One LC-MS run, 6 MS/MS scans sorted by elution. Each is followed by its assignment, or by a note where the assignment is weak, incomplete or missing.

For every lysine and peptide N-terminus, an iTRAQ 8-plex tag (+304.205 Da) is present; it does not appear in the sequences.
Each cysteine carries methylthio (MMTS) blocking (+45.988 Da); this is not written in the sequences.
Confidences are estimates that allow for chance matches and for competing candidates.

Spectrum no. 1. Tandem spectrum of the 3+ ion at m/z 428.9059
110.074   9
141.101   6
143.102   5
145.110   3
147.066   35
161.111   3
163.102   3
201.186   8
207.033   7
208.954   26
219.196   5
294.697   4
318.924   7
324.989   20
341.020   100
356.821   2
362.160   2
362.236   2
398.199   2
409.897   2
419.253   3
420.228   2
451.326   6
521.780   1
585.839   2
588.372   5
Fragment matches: none
Proposed peptide: no confident match
Measured neutral mass: 1283.696 Da

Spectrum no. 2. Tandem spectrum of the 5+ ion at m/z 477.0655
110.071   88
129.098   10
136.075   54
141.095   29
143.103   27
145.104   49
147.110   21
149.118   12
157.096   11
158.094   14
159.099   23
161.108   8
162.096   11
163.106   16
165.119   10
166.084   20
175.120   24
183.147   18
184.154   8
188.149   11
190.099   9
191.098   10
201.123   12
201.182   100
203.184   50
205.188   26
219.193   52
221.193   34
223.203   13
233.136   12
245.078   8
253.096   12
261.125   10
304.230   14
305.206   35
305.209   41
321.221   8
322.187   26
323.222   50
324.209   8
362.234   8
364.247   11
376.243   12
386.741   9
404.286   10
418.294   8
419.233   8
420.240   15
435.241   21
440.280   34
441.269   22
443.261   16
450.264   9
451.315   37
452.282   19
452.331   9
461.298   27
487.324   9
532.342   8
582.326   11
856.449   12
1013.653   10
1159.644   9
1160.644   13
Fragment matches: none
Proposed peptide: not identified
Measured neutral mass: 2380.291 Da

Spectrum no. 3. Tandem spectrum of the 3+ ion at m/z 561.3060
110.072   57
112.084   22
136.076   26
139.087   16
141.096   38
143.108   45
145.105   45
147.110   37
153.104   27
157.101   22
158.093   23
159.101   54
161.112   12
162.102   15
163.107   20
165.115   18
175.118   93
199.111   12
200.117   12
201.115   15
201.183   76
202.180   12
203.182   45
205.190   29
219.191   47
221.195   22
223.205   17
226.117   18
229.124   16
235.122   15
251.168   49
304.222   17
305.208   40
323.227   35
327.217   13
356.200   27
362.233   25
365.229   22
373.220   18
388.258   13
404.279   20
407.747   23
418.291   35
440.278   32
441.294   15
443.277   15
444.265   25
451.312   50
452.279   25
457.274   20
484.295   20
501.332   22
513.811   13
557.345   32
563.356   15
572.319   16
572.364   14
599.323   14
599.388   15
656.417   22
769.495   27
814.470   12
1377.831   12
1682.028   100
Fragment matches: none
Proposed peptide: unidentified
Measured neutral mass: 1680.896 Da

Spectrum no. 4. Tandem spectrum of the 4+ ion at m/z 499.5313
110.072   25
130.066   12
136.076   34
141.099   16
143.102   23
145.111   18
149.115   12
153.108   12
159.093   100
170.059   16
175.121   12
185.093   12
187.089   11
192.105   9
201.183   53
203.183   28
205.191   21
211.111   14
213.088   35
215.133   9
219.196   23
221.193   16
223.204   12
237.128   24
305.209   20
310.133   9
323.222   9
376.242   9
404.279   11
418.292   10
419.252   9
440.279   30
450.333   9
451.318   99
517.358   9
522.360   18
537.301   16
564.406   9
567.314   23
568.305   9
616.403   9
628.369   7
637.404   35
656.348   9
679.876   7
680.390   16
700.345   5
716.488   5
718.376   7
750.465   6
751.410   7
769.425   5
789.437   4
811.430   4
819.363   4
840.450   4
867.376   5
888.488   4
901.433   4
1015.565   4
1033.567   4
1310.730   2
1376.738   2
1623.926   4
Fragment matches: none
Proposed peptide: unassigned
Measured neutral mass: 1994.096 Da

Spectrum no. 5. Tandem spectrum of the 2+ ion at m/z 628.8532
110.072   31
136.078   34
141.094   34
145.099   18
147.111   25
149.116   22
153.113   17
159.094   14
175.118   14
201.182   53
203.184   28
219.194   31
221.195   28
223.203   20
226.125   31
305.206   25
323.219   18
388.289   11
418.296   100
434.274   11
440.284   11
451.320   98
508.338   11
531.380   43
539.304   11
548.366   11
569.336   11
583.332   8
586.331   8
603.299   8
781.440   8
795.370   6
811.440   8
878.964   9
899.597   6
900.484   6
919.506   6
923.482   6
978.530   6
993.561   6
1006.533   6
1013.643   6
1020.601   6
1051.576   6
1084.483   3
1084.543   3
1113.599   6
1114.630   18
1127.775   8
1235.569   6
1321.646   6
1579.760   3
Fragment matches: none
Proposed peptide: none found
Measured neutral mass: 1255.692 Da

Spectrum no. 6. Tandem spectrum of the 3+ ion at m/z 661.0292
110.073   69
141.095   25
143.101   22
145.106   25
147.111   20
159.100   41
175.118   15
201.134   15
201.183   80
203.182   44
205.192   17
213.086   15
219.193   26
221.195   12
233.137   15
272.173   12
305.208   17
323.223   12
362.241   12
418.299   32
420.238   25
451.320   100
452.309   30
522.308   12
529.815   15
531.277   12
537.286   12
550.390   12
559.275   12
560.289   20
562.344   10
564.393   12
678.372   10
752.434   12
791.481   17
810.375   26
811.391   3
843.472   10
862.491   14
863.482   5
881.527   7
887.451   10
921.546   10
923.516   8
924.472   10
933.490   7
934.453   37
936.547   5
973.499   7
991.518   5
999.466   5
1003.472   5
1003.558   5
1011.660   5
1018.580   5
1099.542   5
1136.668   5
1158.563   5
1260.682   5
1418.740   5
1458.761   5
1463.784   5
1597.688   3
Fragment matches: 110.073 = immonium H; 420.238 = b1; 451.320 = y1; 529.815 = y7++; 550.390 = y2; 559.275 = b8++; 810.375 = b5; 1099.542 = b8-H2O
Proposed peptide: DLAGCIHGLSNVK (prob. 0.65) or none of these (prob. 0.35)
Measured neutral mass: 1980.066 Da

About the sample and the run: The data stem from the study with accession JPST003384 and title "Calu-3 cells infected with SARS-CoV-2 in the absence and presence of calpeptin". This one is from Homo sapiens. The sample: strain: Calu-3; material: cells. Protease for the digest: trypsin. Mass spectrometer: TripleTOF 5600.